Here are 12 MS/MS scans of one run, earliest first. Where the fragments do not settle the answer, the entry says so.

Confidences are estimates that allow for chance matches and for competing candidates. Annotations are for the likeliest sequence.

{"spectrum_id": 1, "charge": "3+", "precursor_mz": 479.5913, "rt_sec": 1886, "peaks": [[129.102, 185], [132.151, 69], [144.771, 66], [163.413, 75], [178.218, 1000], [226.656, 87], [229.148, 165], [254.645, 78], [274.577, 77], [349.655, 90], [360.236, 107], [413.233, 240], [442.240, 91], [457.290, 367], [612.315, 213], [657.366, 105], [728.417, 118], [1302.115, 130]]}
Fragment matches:
360.236,y3
457.290,y4
229.148,y4++
657.366,y6
728.417,y7
413.233,y8++
612.315,b6
Call: SGPK(gg)GAPAAEPGKR
ID confidence: 0.90
Alternatives: none in contention

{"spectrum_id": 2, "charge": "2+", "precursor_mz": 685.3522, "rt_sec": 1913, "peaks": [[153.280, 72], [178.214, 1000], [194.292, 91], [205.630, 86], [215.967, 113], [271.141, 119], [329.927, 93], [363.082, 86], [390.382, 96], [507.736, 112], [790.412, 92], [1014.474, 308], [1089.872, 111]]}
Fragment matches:
1014.474,y8
507.736,y8++
790.412,b6
Call: LK(gg)PHEAQNYR
ID confidence: 0.60
Alternatives: anything else [0.40]

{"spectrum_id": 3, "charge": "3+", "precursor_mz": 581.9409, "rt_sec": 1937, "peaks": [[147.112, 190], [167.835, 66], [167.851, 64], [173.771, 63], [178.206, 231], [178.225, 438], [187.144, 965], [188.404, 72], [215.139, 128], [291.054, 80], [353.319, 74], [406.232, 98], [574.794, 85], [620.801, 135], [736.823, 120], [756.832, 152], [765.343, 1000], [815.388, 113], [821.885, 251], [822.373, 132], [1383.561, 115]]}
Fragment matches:
147.112,y1
620.801,y9++
765.343,y11++
215.139,b2
756.832,y11-NH3++
187.144,a2
Call: LTC(cam)ERC(cam)SRNFC(cam)IK
ID confidence: 0.90
Alternatives: none in contention

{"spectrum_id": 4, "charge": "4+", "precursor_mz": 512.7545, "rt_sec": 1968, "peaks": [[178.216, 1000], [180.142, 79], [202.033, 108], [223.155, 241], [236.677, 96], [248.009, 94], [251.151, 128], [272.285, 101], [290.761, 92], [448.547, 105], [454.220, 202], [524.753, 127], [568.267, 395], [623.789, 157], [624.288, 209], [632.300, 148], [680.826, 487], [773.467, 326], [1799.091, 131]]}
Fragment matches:
524.753,y9++
568.267,y10++
632.300,y11++
680.826,y12++
454.220,y12+++
623.789,y11-NH3++
624.288,y11-NH3++ isotope
Call: TGK(gg)TVSPQSNSSRPTC(cam)AR
ID confidence: 0.60
Alternatives: anything else [0.40]

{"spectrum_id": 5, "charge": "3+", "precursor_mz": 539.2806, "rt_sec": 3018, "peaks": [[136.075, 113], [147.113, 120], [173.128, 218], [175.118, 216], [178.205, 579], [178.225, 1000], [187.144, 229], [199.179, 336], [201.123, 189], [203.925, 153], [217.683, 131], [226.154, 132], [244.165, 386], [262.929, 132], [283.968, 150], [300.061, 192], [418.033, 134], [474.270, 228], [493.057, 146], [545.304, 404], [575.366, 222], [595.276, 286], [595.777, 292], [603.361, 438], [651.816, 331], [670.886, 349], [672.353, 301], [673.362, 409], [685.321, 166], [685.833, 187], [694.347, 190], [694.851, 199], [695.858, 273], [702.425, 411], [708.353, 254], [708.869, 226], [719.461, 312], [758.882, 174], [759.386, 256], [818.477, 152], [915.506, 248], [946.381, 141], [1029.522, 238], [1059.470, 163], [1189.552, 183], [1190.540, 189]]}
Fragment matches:
147.113,y1
244.165,y2
672.353,y6
1029.522,y8
1189.552,y9
595.276,y9++
651.816,y10++
708.353,y11++
758.882,y12++
201.123,b2
226.154,y2-H2O
173.128,a2
595.777,y9++ isotope
759.386,y12++ isotope
Call: VTILC(cam)DK(gg)FSGHPK
ID confidence: 0.99
Alternatives: none in contention

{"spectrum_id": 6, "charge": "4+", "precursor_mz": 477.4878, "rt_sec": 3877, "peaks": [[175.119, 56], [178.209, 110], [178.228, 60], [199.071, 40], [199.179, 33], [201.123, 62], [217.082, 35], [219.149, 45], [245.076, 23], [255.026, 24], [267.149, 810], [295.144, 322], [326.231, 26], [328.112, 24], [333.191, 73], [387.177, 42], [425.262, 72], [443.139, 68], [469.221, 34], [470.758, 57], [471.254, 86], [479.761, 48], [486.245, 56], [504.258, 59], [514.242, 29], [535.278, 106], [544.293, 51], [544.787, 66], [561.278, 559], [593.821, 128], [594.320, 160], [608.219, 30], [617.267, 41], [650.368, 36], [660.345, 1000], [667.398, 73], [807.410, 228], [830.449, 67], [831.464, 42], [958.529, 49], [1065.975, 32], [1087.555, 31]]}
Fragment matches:
175.119,y1
425.262,y3
667.398,y4
830.449,y5
958.529,y6
479.761,y6++
1087.555,y7
544.293,y7++
593.821,y8++
650.368,y9++
217.082,b2
608.219,b5
471.254,y6-NH3++
535.278,y7-H2O++
199.071,b2-H2O
328.112,b3-H2O
443.139,b4-H2O
594.320,y8++ isotope
Call: ESEDFIVEQYK(gg)HLR
ID confidence: 0.99
Alternatives: none in contention

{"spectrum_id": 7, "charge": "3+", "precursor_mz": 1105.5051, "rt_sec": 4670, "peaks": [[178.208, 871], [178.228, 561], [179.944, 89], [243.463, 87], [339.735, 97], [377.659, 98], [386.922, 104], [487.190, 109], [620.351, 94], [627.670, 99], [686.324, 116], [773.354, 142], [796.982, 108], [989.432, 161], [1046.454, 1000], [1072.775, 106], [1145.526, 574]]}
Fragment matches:
686.324,y5
773.354,y6
989.432,y8
1046.454,y9
1145.526,y10
Call: AIK(gg)QVYEEEYGSSLEDDVVGDTSGYYQR
ID confidence: 0.60
Alternatives: anything else [0.40]

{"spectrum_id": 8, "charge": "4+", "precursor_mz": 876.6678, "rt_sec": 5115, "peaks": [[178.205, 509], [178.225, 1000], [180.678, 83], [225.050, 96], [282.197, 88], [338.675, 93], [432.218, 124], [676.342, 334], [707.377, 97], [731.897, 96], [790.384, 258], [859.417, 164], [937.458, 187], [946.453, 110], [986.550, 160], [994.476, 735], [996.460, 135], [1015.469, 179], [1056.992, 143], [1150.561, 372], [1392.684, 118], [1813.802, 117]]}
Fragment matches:
432.218,y3
676.342,y5
338.675,y5++
790.384,y6
937.458,y7
994.476,y8
1150.561,y10
859.417,b9
946.453,b10
1056.992,b20++
1015.469,b11-H2O
Call: GKGEDSTLASSMGEATNSK(gg)FLQGVGFNPFQER
ID confidence: 0.90
Alternatives: none in contention

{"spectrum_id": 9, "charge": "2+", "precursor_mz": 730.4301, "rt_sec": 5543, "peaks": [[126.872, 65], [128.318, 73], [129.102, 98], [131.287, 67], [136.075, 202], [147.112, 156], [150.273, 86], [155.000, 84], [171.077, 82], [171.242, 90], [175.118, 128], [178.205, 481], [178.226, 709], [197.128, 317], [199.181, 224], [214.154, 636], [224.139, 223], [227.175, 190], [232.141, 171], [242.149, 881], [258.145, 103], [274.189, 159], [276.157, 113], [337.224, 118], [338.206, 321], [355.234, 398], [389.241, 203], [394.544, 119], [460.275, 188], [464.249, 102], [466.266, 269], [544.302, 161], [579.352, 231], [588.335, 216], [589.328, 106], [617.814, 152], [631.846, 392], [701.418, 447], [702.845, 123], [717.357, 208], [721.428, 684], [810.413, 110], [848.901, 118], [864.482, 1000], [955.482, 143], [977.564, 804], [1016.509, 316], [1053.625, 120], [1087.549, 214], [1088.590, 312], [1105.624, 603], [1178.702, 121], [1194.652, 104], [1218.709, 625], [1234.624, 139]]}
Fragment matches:
147.112,y1
276.157,y2
389.241,y3
460.275,y4
588.335,y5
701.418,y6
864.482,y7
977.564,y8
1105.624,y9
1218.709,y10
242.149,b2
355.234,b3
129.102,y1-H2O
258.145,y2-H2O
1088.590,y9-NH3
224.139,b2-H2O
337.224,b3-H2O
338.206,b3-NH3
466.266,b4-NH3
579.352,b5-NH3
214.154,a2
721.428,p-H2O++
199.181,internal LL-CO
227.175,internal LL
136.075,immonium Y
Call: QLLQLYLQALEK
ID confidence: 0.99
Alternatives: none in contention

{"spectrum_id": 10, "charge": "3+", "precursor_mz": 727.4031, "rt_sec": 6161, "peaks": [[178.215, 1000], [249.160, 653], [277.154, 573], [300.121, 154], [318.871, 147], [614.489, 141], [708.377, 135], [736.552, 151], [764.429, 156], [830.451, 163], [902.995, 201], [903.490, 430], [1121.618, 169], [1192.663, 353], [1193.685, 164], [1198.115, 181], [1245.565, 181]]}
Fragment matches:
1121.618,y8
1192.663,y9
902.995,y15++
277.154,b2
249.160,a2
300.121,internal PSD
903.490,y15++ isotope
Call: YLVPSDITVAQFMWIIRK
ID confidence: 0.60
Alternatives: anything else [0.40]

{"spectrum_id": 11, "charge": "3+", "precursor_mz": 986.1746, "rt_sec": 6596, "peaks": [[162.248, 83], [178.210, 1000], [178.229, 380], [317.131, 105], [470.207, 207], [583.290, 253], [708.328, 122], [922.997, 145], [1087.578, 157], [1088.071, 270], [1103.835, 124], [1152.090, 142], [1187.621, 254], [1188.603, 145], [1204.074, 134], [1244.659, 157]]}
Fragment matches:
922.997,y17++
1087.578,y19++
1152.090,y20++
1187.621,y21++
470.207,b4
583.290,b5
1088.071,y19++ isotope
Call: (pyro)-QMINLAESK(gg)ASLAAILEHSLFSTEQK
ID confidence: 0.55
Alternatives: anything else [0.45]

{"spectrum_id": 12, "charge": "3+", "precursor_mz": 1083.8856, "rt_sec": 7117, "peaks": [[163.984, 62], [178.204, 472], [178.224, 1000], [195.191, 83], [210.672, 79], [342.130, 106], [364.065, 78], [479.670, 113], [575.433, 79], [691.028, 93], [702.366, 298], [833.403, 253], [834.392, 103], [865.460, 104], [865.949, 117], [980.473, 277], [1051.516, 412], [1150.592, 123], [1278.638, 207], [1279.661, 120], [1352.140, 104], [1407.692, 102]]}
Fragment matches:
702.366,y6
833.403,y7
980.473,y8
1051.516,y9
1150.592,y10
1278.638,y12
1407.692,y13
865.460,b15++
865.949,y16-NH3++
342.130,internal PED
Call: DLAK(gg)TGC(cam)VDLTITNLLEGAVAFMPEDITK
ID confidence: 0.90
Alternatives: none in contention

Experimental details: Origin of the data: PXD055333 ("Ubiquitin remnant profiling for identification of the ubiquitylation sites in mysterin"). Origin (species): Homo sapiens. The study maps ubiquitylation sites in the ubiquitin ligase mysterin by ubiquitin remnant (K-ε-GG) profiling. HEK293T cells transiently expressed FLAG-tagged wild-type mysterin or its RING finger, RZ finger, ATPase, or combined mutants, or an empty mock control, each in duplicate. Experimental condition: strain: HEK293T; material: cells; genotype: mysterin RING finger and RZ finger mutant (H4014N/H4509A) overexpression; extract: K-ε-GG ubiquitin remnant peptide enrichment. The digestion used trypsin. Instrument = Orbitrap Fusion Lumos; fragmentation = HCD.